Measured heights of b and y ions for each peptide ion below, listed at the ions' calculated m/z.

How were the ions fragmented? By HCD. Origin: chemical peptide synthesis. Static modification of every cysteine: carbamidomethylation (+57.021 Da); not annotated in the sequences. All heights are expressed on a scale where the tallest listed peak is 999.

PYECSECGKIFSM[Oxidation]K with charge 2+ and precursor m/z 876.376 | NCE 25
147.11 111 y(1)
261.12 407 b(2)
294.15 296 y(2)
381.18 629 y(3)
390.17 765 b(3)
528.25 579 y(4)
550.20 271 b(4)
641.33 259 y(5)
681.80 271 y(11)^2+
746.32 999 y(12)^2+
766.27 185 b(6)
803.32 111 b(13)^2+
826.45 222 y(7)
827.85 567 y(13)^2+
926.30 111 b(7)
986.48 358 y(8)
1111.42 370 b(9)
1115.52 136 y(9)
1202.55 395 y(10)
1224.50 592 b(10)
1362.59 542 y(11)
1371.57 481 b(11)
1458.60 123 b(12)
1491.63 382 y(12)

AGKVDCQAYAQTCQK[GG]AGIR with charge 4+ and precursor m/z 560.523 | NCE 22
129.07 30 b(2)
175.12 40 y(1)
257.16 20 b(3)
316.15 40 b(6)^2+
329.70 20 y(5)^2+
345.22 90 y(3)
356.23 30 b(4)
380.18 240 b(7)^2+
415.69 230 b(8)^2+
416.26 90 y(4)
470.57 140 y(11)^3+
473.75 30 y(7)^2+
494.25 30 y(12)^3+
497.23 70 b(9)^2+
524.27 110 y(8)^2+
532.75 50 b(10)^2+
588.30 160 y(9)^2+
590.28 30 y(14)^3+
623.82 500 y(10)^2+
631.29 80 b(6)
632.29 40 b(16)^3+
647.30 20 b(12)^2+
658.40 50 y(5)
704.34 30 y(17)^3+
705.35 999 y(11)^2+
723.35 60 y(18)^3+
740.87 450 y(12)^2+
759.35 120 b(7)
786.46 40 y(6)
830.38 190 b(8)
946.49 40 y(7)
1047.54 60 y(8)

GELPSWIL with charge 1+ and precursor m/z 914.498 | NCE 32
187.07 300 b(2)
245.19 120 y(2)
397.21 110 b(4)
431.27 160 y(3)
615.35 999 y(5)
670.32 749 b(6)
728.43 110 y(6)
783.40 220 b(7)

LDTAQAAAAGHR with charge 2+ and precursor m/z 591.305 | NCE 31
175.12 210 y(1)
229.12 270 b(2)
330.17 270 b(3)
369.20 170 y(3)
391.21 100 y(8)^2+
401.20 110 b(4)
426.73 110 y(9)^2+
440.24 270 y(4)
477.25 260 y(10)^2+
511.27 390 y(5)
529.26 50 b(5)
534.76 130 y(11)^2+
582.31 949 y(6)
600.30 80 b(6)
653.35 999 y(7)
671.34 60 b(7)
781.41 749 y(8)
852.44 290 y(9)
953.49 140 y(10)
1068.52 60 y(11)

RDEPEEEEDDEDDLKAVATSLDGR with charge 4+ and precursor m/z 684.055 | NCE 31
175.12 150 y(1)
230.63 30 y(4)^2+
232.14 589 y(2)
249.62 30 b(4)^2+
272.14 150 b(2)
314.14 80 b(5)^2+
324.67 50 y(6)^2+
347.17 310 y(3)
378.66 60 b(6)^2+
401.18 889 b(3)
443.18 50 b(7)^2+
445.24 40 y(9)^2+
460.25 280 y(4)
498.23 210 b(4)
507.70 30 b(8)^2+
509.29 320 y(10)^2+
547.28 529 y(5)
565.83 90 y(11)^2+
623.34 60 y(12)^2+
627.27 999 b(5)
648.33 529 y(6)
680.86 210 y(13)^2+
719.37 809 y(7)
745.38 220 y(14)^2+
756.32 889 b(6)
802.28 30 b(13)^2+
802.89 240 y(15)^2+
818.44 290 y(8)
860.41 470 y(16)^2+
885.36 539 b(7)
889.47 430 y(9)
924.93 360 y(17)^2+
958.39 210 b(16)^2+
989.45 140 y(18)^2+
1007.92 80 b(17)^2+
1014.40 120 b(8)
1017.57 270 y(10)
1043.44 20 b(18)^2+
1053.97 40 y(19)^2+
1129.43 60 b(9)
1130.65 40 y(11)
1244.45 60 b(10)
1603.55 60 b(13)
1716.64 60 b(14)

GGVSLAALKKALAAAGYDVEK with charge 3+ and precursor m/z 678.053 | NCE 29
147.11 110 y(1)
214.12 240 b(3)
276.16 120 y(2)
301.15 340 b(4)
375.22 110 y(3)
414.23 60 b(5)
485.27 100 b(6)
555.36 80 b(12)^2+
556.31 70 b(7)
682.38 90 y(13)^2+
710.34 699 y(6)
738.92 100 y(14)^2+
774.44 330 y(15)^2+
781.37 629 y(7)
809.96 999 y(16)^2+
829.47 220 b(18)^2+
852.41 629 y(8)
866.50 250 y(17)^2+
910.02 539 y(18)^2+
923.45 629 y(9)
1036.53 210 y(10)
1107.57 220 y(11)
1235.66 70 y(12)

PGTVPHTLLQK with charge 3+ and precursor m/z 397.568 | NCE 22
147.11 260 y(1)
155.08 130 b(2)
256.13 60 b(3)
275.17 60 y(2)
295.16 519 b(6)^2+
301.70 10 y(5)^2+
345.68 290 b(7)^2+
355.20 150 b(4)
370.23 50 y(6)^2+
388.26 120 y(3)
402.22 230 b(8)^2+
418.75 669 y(7)^2+
452.25 270 b(5)
458.77 230 b(9)^2+
468.29 90 y(8)^2+
501.34 230 y(4)
518.81 130 y(9)^2+
522.80 170 b(10)^2+
547.32 999 y(10)^2+
589.31 30 b(6)
602.39 639 y(5)
739.45 90 y(6)
803.44 50 b(8)
836.50 280 y(7)
916.53 80 b(9)

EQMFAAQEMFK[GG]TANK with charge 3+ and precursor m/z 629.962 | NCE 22
147.11 80 y(1)
258.11 210 b(2)
261.16 120 y(2)
332.19 50 y(3)
338.19 60 y(5)^2+
389.15 60 b(3)
411.73 120 y(6)^2+
433.24 130 y(4)
477.25 110 y(7)^2+
541.77 100 y(8)^2+
605.80 180 y(9)^2+
641.32 679 y(10)^2+
675.38 130 y(5)
676.84 999 y(11)^2+
678.29 100 b(6)
750.37 939 y(12)^2+
815.89 939 y(13)^2+
822.45 200 y(6)
871.39 40 b(14)^2+
935.39 40 b(8)
953.49 110 y(7)
1082.53 120 y(8)

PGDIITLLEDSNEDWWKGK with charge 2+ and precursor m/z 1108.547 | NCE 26
204.13 166 y(2)
270.11 500 b(3)
332.23 500 y(3)
383.19 833 b(4)
496.28 833 b(5)
518.31 333 y(4)
597.32 333 b(6)
704.39 500 y(5)
710.41 666 b(7)
823.49 500 b(8)
952.53 166 b(9)
1067.56 333 b(10)
1149.53 500 y(9)
1264.56 500 y(10)
1393.60 999 y(11)
1506.69 999 y(12)
1512.71 333 b(14)
1619.77 333 y(13)
1720.82 666 y(14)
1833.90 166 y(15)

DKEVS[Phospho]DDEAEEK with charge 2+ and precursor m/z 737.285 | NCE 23
147.11 140 y(1)
244.13 390 b(2)
276.16 629 y(2)
373.17 260 b(3)
405.20 240 y(3)
472.24 549 b(4)
476.24 300 y(4)
605.28 410 y(5)
679.77 999 y(11)^2+
720.30 390 y(6)
754.27 330 b(6)
835.33 320 y(7)
869.29 330 b(7)
998.34 280 b(8)
1002.33 749 y(8)
1069.37 240 b(9)
1101.40 350 y(9)
1198.41 519 b(10)
1230.44 380 y(10)

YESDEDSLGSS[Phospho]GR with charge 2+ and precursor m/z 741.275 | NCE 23
232.14 100 y(2)
293.11 919 b(2)
380.15 150 b(3)
399.14 60 y(3)
486.17 60 y(4)
495.17 140 b(4)
543.19 529 y(5)
595.22 180 y(11)^2+
624.21 100 b(5)
656.28 170 y(6)
659.74 80 y(12)^2+
739.24 150 b(6)
743.31 270 y(7)
826.27 70 b(7)
858.34 300 y(8)
939.36 120 b(8)
987.38 110 y(9)
996.38 50 b(9)
1102.40 160 y(10)
1189.44 999 y(11)
1318.48 50 y(12)